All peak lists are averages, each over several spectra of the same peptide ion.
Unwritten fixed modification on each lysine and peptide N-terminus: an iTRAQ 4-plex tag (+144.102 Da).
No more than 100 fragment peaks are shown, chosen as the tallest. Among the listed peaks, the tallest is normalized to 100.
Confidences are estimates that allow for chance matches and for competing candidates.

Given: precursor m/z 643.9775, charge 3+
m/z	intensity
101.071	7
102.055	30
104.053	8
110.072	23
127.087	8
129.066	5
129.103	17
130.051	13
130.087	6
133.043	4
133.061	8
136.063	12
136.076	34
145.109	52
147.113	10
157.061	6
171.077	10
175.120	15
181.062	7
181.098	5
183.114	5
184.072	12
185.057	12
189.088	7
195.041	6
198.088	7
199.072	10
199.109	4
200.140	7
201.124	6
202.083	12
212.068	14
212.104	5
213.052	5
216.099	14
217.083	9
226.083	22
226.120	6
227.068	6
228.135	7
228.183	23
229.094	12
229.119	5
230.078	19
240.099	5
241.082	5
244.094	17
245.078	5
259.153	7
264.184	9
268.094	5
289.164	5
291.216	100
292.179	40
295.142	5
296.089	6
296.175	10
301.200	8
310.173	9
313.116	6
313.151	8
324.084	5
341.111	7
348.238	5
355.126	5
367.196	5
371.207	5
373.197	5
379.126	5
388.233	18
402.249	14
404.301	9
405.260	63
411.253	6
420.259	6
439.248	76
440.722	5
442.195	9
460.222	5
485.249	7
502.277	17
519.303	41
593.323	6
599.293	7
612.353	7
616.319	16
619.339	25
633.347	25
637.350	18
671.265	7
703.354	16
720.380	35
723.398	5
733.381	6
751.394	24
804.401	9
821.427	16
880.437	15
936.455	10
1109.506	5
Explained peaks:
- imm E, 102.06
- tag ion, 145.11
- internal TS-H2O, 171.08
- internal PT-H2O, 181.10
- internal SN-H2O, 184.07
- internal TS, 189.09
- internal TN-H2O, 198.09
- internal DT-H2O, 199.07
- internal PT, 199.11
- internal SN, 202.08
- internal TN, 216.10
- internal DT, 217.08
- internal NE-H2O, 226.08
- internal NN, 229.09
- internal ND, 230.08
- internal NE, 244.09
- a1+, 264.18
- y1+, 291.22
- b1+, 292.18
- internal PTN-H2O, 295.14
- internal PTN, 313.15
- y2-NH3+, 388.23
- y2+, 405.26
- a2+, 411.25
- b2+, 439.25
- internal PTNE, 442.20
- y7-NH3++, 460.22
- y3-NH3+, 502.28
- y3+, 519.30
- y4-NH3+, 616.32
- b4-H2O+, 619.34
- y4+, 633.35
- b4+, 637.35
- internal PTNEND, 671.27
- y5-NH3+, 703.35
- y5+, 720.38
- a5+, 723.40
- b5-H2O+, 733.38
- b5+, 751.39
- y6-NH3+, 804.40
- y6+, 821.43
- b6+, 880.44
- y7+, 936.46
- b8+, 1109.51
Sequences that fit:
- FFPTNENDTSNNNK, probability 99%
Elemental formula: C77[13C]6H124N22[15N]2O29
Calculated monoisotopic mass: 1928.9108 Da
Intensity explained: 65%
Bond coverage: 12 of 13
Stretches of unproven order: P3-T4

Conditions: The sample originates from Plasmodium falciparum. Note that fragmentation was by HCD.